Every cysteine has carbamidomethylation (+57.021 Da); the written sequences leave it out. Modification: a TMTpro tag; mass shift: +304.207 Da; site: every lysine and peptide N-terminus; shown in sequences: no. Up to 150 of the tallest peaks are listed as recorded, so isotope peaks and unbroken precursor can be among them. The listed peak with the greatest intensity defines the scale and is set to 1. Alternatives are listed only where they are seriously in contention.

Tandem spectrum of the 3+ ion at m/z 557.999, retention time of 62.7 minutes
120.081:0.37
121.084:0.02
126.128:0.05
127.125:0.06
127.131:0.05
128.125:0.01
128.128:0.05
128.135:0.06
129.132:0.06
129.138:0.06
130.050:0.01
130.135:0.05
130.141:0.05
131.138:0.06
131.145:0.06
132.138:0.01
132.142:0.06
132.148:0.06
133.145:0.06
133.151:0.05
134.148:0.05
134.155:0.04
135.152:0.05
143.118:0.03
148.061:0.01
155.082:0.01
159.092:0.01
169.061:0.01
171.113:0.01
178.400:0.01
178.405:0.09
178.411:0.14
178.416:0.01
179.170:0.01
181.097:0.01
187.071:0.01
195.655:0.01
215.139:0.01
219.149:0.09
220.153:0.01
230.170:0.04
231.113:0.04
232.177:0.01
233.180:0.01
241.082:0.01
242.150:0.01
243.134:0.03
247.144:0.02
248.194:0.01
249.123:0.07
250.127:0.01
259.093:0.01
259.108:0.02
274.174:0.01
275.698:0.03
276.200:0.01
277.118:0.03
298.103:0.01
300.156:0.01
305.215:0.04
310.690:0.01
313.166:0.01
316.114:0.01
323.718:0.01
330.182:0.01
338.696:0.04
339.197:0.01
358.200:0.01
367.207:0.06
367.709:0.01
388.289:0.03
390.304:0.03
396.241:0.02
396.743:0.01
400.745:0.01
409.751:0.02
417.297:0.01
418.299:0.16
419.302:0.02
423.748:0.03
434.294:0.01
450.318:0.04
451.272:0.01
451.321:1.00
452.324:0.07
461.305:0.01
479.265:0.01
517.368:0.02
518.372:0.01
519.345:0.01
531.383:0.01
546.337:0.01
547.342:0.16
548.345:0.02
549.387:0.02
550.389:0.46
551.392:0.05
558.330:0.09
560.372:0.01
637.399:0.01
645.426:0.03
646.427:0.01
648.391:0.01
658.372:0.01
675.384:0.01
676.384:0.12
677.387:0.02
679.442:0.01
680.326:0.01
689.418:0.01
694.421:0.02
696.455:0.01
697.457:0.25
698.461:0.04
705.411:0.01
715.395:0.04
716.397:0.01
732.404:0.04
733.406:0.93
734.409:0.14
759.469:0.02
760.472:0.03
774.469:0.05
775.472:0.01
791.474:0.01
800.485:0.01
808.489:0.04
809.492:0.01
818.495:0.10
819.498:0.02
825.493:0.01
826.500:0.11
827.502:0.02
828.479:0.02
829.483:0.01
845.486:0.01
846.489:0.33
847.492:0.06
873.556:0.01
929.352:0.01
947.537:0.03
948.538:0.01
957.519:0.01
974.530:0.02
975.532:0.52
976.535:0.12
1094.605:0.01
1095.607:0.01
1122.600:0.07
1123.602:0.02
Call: IEEGIEFVK
Probability: 0.99
Could also be: none close
Modified residues: only the fixed ones
Formula: C65[13C]14H128N12[15N]4O22
Monoisotopic mass: 1670.9740 Da
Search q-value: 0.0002
Protein match: Peptidylprolyl isomerase domain and WD repeat-containing protein 1 (PPWD1, Q96BP3)
Location: 119-127
Species: Homo sapiens
Measured neutral mass: 1670.975 Da
Residues whose order the peaks leave open: none
Ion assignments: imm. F = 120.081, imm. F+i = 121.084, reporter ion = 126.128, reporter ion = 127.125, reporter ion = 127.131, reporter ion = 128.125, reporter ion = 128.128, reporter ion = 128.135, reporter ion = 129.132, reporter ion = 129.138, reporter ion = 130.135, reporter ion = 130.141, reporter ion = 131.138, reporter ion = 131.145, reporter ion = 132.138, reporter ion = 132.142, reporter ion = 132.148, reporter ion = 133.145, reporter ion = 133.151, reporter ion = 134.148, reporter ion = 134.155, reporter ion = 135.152, int GI-CO = 143.118, int EG-H2O = 169.061, int GI = 171.113, int EG = 187.071, int IE-CO = 215.139, int FV-CO = 219.149, int FV-CO+i = 220.153, int EE-H2O = 241.082, int IE = 243.134, int FV = 247.144, int EF-CO = 249.123, int EF-CO+i = 250.127, int EE = 259.093, int EF-H2O = 259.108, y2^2 = 275.698, y2^2+i = 276.200, int EF = 277.118, int EEG-H2O = 298.103, int EGI = 300.156, whole tag = 305.215, int EEG = 316.114, a1 = 390.304, b1 = 418.299, b1+i = 419.302, y1-NH3 = 434.294, y1 = 451.321, y1+i = 452.324, a2 = 519.345, b2 = 547.342, b2+i = 548.345, y2 = 550.389, y2+i = 551.392, a3 = 648.391, b3-H2O = 658.372, b3 = 676.384, b3+i = 677.387, y3-H2O = 679.442, y3 = 697.457, y3+i = 698.461, a4 = 705.411, b4-H2O = 715.395, b4-H2O+i = 716.397, b4 = 733.406, b4+i = 734.409, y4-H2O = 808.489, y4-H2O+i = 809.492, a5 = 818.495, a5+i = 819.498, y4 = 826.500, y4+i = 827.502, b5-H2O = 828.479, b5-H2O+i = 829.483, b5 = 846.489, b5+i = 847.492, a6 = 947.537, a6+i = 948.538, b6-H2O = 957.519, b6 = 975.532, b6+i = 976.535, a7 = 1094.605, a7+i = 1095.607, b7 = 1122.600, b7+i = 1123.602

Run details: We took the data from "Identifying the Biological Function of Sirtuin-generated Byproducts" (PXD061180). Sample origin: Homo sapiens. Sample details: strain: HCT116; material: cell lysate; extract: soluble fraction after 48-58 °C heat gradient; multiplexed treatments: water control, O-acetyl-ADP-ribose, ADP-ribose, nicotinamide, NAD, AMP (1 mM each). Proteolytic enzyme: trypsin. Which instrument and fragmentation? Orbitrap Fusion Lumos and HCD.